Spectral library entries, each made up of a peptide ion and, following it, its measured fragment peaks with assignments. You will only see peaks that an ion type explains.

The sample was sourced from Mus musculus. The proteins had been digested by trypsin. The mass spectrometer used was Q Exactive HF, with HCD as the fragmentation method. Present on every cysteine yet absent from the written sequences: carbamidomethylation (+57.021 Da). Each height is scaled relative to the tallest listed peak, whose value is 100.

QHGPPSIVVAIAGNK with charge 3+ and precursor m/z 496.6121
129.1019 100 y_1-H2O
130.0860 25 y_1-NH3
147.1122 38 y_1
244.1304 14 y_2-NH3
248.1124 6 b_2-H2O
249.0968 6 b_2-NH3
261.1545 26 y_2
318.1766 18 y_3
389.2123 26 y_4
502.2978 18 y_5
573.3346 27 y_6
604.2806 8 b_6
699.3482 13 b_7-H2O
717.3639 19 b_7
816.4326 12 b_8
Posterior probability: 0.99

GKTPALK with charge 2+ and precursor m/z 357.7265
129.1019 100 y_1-H2O
130.0862 15 y_1-NH3
147.1122 20 y_1
169.0965 25 b_2-NH3
186.1226 25 b_2
242.1856 4 y_2-H2O
260.1951 18 y_2
270.1443 6 b_3-NH3
282.1800 7 internal PAL
287.1684 4 b_3
331.2331 4 y_3
428.2829 15 y_4
529.3317 21 y_5
Posterior probability: 0.99

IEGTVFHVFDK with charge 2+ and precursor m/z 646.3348
120.0806 63 immonium F
129.1019 27 y_1-H2O
130.0859 21 y_1-NH3
131.0810 3 internal GT-CO
147.1123 26 y_1
159.0762 7 internal GT
173.1279 9 internal TV-CO
187.0704 4 internal EG
201.1223 4 internal TV
209.1390 7 internal HV-CO
215.1383 100 a_2
237.1341 16 internal HV
243.1331 50 b_2
257.1399 3 internal FH-CO
262.1408 18 y_2
270.1071 10 internal EGT-H2O
285.1339 22 internal FH
288.1190 4 internal EGT
300.1543 8 b_3
323.1695 7 y_5(2+)
383.1906 8 b_4-H2O
384.2013 38 internal VFH
401.1994 3 b_4
409.2055 26 y_3
499.2293 8 internal HVFD
508.2751 20 y_4
580.7917 3 y_10-H2O(2+)
589.7927 3 y_10(2+)
784.4020 9 b_7
792.4000 34 y_6
891.4683 14 y_7
992.5147 4 y_8
1031.5201 8 y_9-H2O
1049.5372 50 y_9
1178.5829 25 y_10
Posterior probability: 0.99

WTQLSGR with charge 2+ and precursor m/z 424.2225
157.1084 1 y_1-H2O
158.0926 12 y_1-NH3
159.0911 100 immonium W
173.1279 1 internal LS-CO
175.1185 24 y_1
201.1224 1 internal LS
212.1024 3 internal TQ-H2O
215.1160 18 y_2-NH3
230.1129 8 internal TQ
232.1392 12 y_2
260.1378 8 a_2
270.1207 3 b_2-H2O
271.6550 3 y_5-H2O(2+)
288.1337 7 b_2
302.1443 12 y_3-NH3
319.1710 38 y_3
343.1975 1 internal TQL
399.1656 5 b_3-NH3
414.2447 2 y_4-H2O
415.2306 5 y_4-NH3
415.7092 1 precursor-NH3(2+)
432.2545 48 y_4
542.3034 11 y_5-H2O
543.2873 20 y_5-NH3
560.3131 53 y_5
643.3491 4 y_6-H2O
661.3597 59 y_6
Posterior probability: 0.99